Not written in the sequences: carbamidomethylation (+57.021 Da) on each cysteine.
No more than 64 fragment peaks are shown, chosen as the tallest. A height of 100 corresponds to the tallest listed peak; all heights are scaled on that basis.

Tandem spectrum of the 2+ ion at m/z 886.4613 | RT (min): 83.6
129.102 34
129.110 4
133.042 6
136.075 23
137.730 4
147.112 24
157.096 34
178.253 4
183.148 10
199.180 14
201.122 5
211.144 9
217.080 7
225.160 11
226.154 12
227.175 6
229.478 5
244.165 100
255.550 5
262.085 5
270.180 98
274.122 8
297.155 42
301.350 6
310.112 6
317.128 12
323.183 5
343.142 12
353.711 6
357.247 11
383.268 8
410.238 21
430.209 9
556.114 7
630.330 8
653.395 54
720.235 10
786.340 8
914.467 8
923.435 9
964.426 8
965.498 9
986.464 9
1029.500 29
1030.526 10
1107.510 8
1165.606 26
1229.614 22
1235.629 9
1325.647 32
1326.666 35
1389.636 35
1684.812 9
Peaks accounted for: 147.112 (y1), 244.165 (y2), 357.247 (y3), 653.395 (y6), 914.467 (y8), 1029.500 (y9), 1229.614 (y11), 1389.636 (y12), 157.096 (b2), 270.180 (b3), 383.268 (b4), 630.330 (b6), 226.154 (y2-H2O), 965.498 (y9-CH4SO), 1325.647 (y12-CH4SO), 129.102 (a2), 183.148 (int. IP-CO), 199.180 (int. LI-CO), 201.122 (int. SI), 211.144 (int. IP), 227.175 (int. LI), 262.085 (int. NM[Oxidation]), 274.122 (int. IC), 297.155 (int. PAQ), 410.238 (int. PAQI), 133.042 (C(cam) immonium)
Interpretation: GVLICSIDNM[Oxidation]PAQIPK (confident)
Precursor mass error: +4.1 ppm | Intensity explained: 71% | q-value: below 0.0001 | Stretches of unproven order: G1-V2, N9-M10, P11-Q13

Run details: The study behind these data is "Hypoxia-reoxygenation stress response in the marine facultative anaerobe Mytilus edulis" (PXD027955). The analysed material came from Mytilus edulis. Conditions of this sample: material: digestive gland mitochondria; extract: phosphoprotein enrichment; treatment: hypoxia-reoxygenation (10 min anoxia, 15 min reoxygenation). Digestion was done with trypsin. Instrument of acquisition: Q Exactive.